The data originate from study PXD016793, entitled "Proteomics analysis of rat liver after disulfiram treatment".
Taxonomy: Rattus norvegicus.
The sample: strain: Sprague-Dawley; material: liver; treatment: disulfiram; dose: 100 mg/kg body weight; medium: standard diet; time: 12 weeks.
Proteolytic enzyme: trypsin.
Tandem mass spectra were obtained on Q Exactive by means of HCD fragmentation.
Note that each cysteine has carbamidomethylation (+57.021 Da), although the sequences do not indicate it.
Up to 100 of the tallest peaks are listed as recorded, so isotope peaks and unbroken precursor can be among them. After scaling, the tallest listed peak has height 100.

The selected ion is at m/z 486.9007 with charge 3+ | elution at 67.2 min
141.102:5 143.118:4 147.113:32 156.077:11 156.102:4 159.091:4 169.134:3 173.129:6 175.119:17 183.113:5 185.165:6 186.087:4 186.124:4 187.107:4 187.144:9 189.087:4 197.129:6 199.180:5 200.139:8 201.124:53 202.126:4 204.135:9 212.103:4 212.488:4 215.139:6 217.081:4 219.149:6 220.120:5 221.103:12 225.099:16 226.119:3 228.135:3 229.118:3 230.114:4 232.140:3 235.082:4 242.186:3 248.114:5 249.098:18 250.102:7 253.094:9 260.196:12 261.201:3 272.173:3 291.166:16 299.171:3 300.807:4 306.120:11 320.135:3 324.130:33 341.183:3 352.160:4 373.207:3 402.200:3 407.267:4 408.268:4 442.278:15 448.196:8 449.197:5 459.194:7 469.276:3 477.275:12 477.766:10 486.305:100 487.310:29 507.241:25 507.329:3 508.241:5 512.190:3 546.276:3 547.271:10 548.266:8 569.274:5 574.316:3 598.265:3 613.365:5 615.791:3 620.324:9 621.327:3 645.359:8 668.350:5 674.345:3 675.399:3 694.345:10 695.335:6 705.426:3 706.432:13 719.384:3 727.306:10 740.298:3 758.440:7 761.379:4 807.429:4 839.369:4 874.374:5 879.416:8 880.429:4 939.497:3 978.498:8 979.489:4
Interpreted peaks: 147.113 (y1 +K), 204.135 (y2 +G), 291.166 (y3 +S), 507.241 (y5 +SE), 620.324 (y6 +I), 719.384 (y7 +V), 879.416 (y8 +C), 978.498 (y9 +V), 615.791 (y11++ +N[+0.9840]H), 229.118 (b2 +DL), 740.298 (b6), 839.369 (b7 +V), 186.124 (y2-H2O), 187.107 (y2-NH3), 402.200 (y4-H2O), 201.124 (a2), 352.160 (internal N[+0.9840]HV), 512.190 (internal N[+0.9840]HVC), 202.126 (a2 isotope), 508.241 (y5 isotope), 621.327 (y6 isotope)
Interpretation: DLN[+0.9840]HVCVISESGK
Match probability: 0.95
Molecular formula: C60H99N17O23S
Mass error: -1.2 ppm
Explained intensity: 25%
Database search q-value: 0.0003
Precursor neutral mass: 1457.680 Da